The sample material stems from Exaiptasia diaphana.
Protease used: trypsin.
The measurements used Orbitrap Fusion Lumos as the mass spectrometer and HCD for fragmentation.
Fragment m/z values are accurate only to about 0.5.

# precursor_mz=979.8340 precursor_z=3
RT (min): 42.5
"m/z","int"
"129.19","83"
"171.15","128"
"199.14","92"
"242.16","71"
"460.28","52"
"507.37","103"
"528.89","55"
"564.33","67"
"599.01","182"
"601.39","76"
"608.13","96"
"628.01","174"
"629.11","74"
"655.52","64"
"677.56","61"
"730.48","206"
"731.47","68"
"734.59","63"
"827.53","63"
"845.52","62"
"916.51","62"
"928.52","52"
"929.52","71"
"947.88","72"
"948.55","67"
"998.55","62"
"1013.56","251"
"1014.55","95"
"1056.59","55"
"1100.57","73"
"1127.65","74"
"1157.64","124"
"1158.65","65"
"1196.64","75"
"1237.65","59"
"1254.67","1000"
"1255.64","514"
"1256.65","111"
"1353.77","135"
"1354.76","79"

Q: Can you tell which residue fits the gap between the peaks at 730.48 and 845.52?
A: Gap: 115.04 | Match: aspartate (D) | Residue mass: 115.03

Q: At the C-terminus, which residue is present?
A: Arginine [R].

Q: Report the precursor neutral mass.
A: 2936.480 Da, the result of (m/z minus 1.00728) times 3.

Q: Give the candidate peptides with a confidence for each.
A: VVGGKEEQTQASIGTVVPGSPADEANLQR (0.99)

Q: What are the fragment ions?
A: 171.15 = a2; 199.14 = b2; 507.37 = y9^2; 528.89 = b10^2; 564.33 = b11^2; 599.01 = b12-18^2; 601.39 = y5; 608.13 = b12^2; 628.01 = y12^2; 677.56 = y13^2; 730.48 = y6; 731.47 = y6 iso1; 734.59 = b15-18^2; 827.53 = b8; 845.52 = y7; 916.51 = y8; 928.52 = b9; 1013.56 = y9; 1014.55 = y9 iso1; 1056.59 = b10; 1100.57 = y10; 1127.65 = b11; 1157.64 = y11; 1158.65 = y11 iso1; 1196.64 = b12-18; 1237.65 = y12-17; 1254.67 = y12; 1255.64 = y12 iso1; 1353.77 = y13; 1354.76 = y13 iso1

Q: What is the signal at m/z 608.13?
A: m/z 608.13 is assigned as b12^2, that is, the first 12 residues (VVGGKEEQTQAS), charge 2+.

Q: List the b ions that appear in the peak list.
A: b2, b8, b9, b10, b11 and b12.